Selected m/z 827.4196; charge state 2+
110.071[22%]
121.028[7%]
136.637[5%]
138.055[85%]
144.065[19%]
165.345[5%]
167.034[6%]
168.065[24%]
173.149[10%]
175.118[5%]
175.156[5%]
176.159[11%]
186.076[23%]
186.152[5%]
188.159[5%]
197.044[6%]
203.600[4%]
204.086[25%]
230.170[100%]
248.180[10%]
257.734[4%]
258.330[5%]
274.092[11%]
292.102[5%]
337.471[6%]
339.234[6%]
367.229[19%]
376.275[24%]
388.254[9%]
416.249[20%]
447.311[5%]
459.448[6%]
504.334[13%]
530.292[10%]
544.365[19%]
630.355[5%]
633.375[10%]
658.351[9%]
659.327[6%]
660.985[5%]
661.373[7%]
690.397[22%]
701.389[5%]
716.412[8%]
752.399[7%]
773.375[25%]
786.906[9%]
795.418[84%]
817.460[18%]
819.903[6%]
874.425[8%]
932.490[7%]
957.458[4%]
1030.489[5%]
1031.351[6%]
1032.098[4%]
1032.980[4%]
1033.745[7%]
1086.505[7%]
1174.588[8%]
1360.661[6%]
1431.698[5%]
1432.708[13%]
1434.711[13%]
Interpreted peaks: 230.17 (whole tag), 376.28 (y1), 388.25 (a1), 416.25 (b1), 504.33 (y2), 530.29 (b2), 630.36 (a3), 633.38 (y3), 658.35 (b3), 716.41 (y4-CH4SO), 773.38 (b4), 795.42 (prec-CH4SO^2+), 817.46 (y5-CH4SO), 874.43 (b5), 932.49 (y6-CH4SO), 957.46 (b6-CH4SO), 1086.51 (b7-CH4SO), 1174.59 (y8-CH4SO)
Best candidate: (tmt)-WNQDTM(ox)EQK(tmt) (almost certain, 99%)
Modified residues: a TMT 6/10/11-plex tag on the N-terminus, oxidation on M6 and a TMT 6/10/11-plex tag on K9
Chemical formula: C65[13C]8H114N16[15N]2O23S
Intensity explained: 43%
Protein: Splicing factor 1 (Sf1, Q64213)
Location: 22-30

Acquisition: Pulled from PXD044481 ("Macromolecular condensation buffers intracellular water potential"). The sample derives from Mus musculus. Protein digestion was performed with trypsin. The fragmentation method was HCD, and the measurements were made on Q Exactive.